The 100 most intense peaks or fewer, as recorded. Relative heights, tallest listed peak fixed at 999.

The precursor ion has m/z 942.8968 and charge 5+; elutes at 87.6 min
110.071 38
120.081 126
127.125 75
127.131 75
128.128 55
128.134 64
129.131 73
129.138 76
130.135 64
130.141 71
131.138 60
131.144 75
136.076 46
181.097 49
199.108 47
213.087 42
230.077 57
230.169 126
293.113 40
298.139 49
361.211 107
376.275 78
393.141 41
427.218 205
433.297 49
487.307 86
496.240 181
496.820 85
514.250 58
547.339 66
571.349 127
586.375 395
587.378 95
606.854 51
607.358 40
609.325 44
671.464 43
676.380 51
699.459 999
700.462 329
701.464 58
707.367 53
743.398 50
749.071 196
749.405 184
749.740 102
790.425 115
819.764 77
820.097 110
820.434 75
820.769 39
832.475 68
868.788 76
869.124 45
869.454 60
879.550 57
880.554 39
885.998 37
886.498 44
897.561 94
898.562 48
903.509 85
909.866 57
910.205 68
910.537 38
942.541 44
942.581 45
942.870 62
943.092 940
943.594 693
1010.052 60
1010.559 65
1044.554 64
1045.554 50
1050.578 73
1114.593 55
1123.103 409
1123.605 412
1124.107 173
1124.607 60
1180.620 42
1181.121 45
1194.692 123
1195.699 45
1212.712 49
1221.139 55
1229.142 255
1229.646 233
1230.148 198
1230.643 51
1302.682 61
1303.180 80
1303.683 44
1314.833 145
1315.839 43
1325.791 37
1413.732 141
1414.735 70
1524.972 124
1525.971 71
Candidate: [TMT6plex]-GTVVIPTLDSLLFDNYEFPDPETFK[TMT6plex]PEHFLNENGK[TMT6plex], confident
PTMs: a TMT 6/10/11-plex tag on the N-terminus, a TMT 6/10/11-plex tag on K25 and a TMT 6/10/11-plex tag on K35 | Calculated mass: 4709.4514 Da | Intensity explained: 71% | Cleavages seen: 20 of 34 | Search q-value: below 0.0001 | Protein: Cytochrome P450 2E1 (Cyp2e1, Q05421) | Measured neutral mass: 4709.448 Da | Order not shown by the fragments: G1-V3, P6-T7, L8-S10, L12-E17, P21-E22, T23-F24, P26-H28
Peak assignments:
110.071 immonium H
120.081 immonium F
127.125 reporter
127.131 reporter
128.128 reporter
128.134 reporter
129.131 reporter
129.138 reporter
130.135 reporter
130.141 reporter
131.138 reporter
131.144 reporter
136.076 immonium Y
181.097 internal PT-H2O
199.108 internal PT
213.087 internal PD
230.077 internal DN
230.169 whole tag
293.113 internal YE
376.275 y1+
393.141 internal DNY
427.218 internal PTLD
433.297 y2+
487.307 b3+
514.250 internal PTLDS
547.339 y3+
586.375 b4+
587.378 b4+ isotope
671.464 a5+
676.380 y4+
699.459 b5+
700.462 b5+ isotope
701.464 b5+ 2nd isotope
707.367 y10++
749.071 y15+++
749.405 y15+++ isotope
749.740 y15+++ 2nd isotope
790.425 y5+
819.764 y17+++
820.097 y17+++ isotope
820.434 y17+++ 2nd isotope
820.769 y17+++ 3rd isotope
832.475 internal PETFK[TMT6plex]
868.788 y18+++
869.124 y18+++ isotope
869.454 y18+++ 2nd isotope
879.550 b7-H2O+
885.998 y11++
886.498 y11++ isotope
897.561 b7+
898.562 b7+ isotope
903.509 y6+
1010.052 y13++
1010.559 y13++ isotope
1050.578 y7+
1114.593 y15-NH3++
1123.103 y15++
1123.605 y15++ isotope
1124.107 y15++ 2nd isotope
1124.607 y15++ 3rd isotope
1180.620 y16++
1181.121 y16++ isotope
1194.692 b10-H2O+
1195.699 b10-H2O+ isotope
1212.712 b10+
1229.142 y17++
1229.646 y17++ isotope
1230.148 y17++ 2nd isotope
1230.643 y17++ 3rd isotope
1302.682 y18++
1303.180 y18++ isotope
1303.683 y18++ 2nd isotope
1325.791 b11+
1413.732 y10+
1414.735 y10+ isotope
Likely also present: [TMT6plex]-MPIPVIQAFGILK[TMT6plex] (2+, m/z 943.09): b3+ 571.349, b6+ 880.554, y10+ 1314.833, y12+ 1524.972

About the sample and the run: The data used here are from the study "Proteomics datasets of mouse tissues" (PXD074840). organism=Mus musculus. Conditions of this sample: strain: C57BL/6N; sex: male and female mixed in TMT set. Proteins were cut into peptides with trypsin. Instrument: Orbitrap Exploris 240; fragmentation: HCD.